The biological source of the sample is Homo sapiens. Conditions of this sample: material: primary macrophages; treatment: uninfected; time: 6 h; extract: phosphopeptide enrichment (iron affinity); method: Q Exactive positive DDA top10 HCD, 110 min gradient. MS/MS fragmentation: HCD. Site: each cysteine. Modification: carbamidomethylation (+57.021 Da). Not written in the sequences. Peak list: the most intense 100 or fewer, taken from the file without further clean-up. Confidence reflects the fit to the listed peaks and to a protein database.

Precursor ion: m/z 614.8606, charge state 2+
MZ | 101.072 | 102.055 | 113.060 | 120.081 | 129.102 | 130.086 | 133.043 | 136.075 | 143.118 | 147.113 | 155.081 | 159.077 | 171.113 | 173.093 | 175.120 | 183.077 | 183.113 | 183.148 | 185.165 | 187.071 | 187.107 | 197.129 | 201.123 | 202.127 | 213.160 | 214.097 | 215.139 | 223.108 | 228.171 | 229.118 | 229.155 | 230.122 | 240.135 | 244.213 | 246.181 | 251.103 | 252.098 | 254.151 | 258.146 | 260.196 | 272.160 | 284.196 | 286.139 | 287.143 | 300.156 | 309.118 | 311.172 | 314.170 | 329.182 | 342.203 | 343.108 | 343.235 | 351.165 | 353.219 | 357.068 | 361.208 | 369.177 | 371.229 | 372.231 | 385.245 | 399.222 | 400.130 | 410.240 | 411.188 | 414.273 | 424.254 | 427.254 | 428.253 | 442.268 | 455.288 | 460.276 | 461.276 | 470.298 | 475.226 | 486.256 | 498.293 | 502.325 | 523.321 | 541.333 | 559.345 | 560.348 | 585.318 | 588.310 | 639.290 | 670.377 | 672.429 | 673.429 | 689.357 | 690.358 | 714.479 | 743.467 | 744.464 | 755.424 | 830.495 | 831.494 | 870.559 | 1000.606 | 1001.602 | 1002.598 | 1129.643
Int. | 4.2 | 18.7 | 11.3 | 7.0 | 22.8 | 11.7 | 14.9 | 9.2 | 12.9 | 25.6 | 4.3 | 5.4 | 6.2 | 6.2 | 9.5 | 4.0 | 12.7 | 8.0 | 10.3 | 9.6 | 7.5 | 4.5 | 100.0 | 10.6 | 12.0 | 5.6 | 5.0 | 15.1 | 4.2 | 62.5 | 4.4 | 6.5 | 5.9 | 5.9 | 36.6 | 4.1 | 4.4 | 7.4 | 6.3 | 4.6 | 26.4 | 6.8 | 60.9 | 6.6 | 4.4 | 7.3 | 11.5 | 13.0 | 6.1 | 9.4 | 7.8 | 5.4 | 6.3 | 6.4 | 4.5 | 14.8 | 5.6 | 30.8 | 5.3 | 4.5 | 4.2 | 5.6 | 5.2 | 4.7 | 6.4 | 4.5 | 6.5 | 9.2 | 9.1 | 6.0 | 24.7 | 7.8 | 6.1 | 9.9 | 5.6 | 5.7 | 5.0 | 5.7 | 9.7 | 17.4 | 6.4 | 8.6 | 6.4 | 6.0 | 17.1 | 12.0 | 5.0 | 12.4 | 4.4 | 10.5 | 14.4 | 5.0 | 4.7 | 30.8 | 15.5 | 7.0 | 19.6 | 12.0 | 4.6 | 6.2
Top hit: VEGLSALVVDVK
Estimated confidence: very strong
Chemical formula: C55H97N13O18
Precursor mass error: -0.7 ppm
Share of listed intensity explained: 69%
Bond coverage: 11 of 11
From protein: Thymidine phosphorylase (TYMP, P19971)
Protein positions: 224-235
Observed mass: 1227.707 Da
Residues whose order the peaks leave open: none
Annotation:
imm(E): 102.055
y1-H2O: 129.102
y1-NH3: 130.086
internal GL-CO: 143.118
y1: 147.113
internal SA: 159.077
internal GL: 171.113
internal LV-CO: 185.165
internal EG: 187.071
a2: 201.123
a2 isotope: 202.127
internal LV: 213.160
y2-H2O: 228.171
b2: 229.118
y2-NH3: 229.155
b2 isotope: 230.122
y2: 246.181
internal LSA-H2O: 254.151
a3: 258.146
internal LSA: 272.160
internal ALV: 284.196
b3: 286.139
b3 isotope: 287.143
internal EGL: 300.156
internal VVD: 314.170
internal GLSA: 329.182
y3: 361.208
a4: 371.229
a4 isotope: 372.231
internal LSAL: 385.245
b4: 399.222
internal LVVD: 427.254
y4-H2O: 442.268
y4: 460.276
y4 isotope: 461.276
b5: 486.256
y5-H2O: 541.333
y5: 559.345
y5 isotope: 560.348
b7: 670.377
y6: 672.429
y6 isotope: 673.429
y7: 743.467
y7 isotope: 744.464
y8: 830.495
y8 isotope: 831.494
y10: 1000.606
y10 isotope: 1001.602
y10 2nd isotope: 1002.598
y11: 1129.643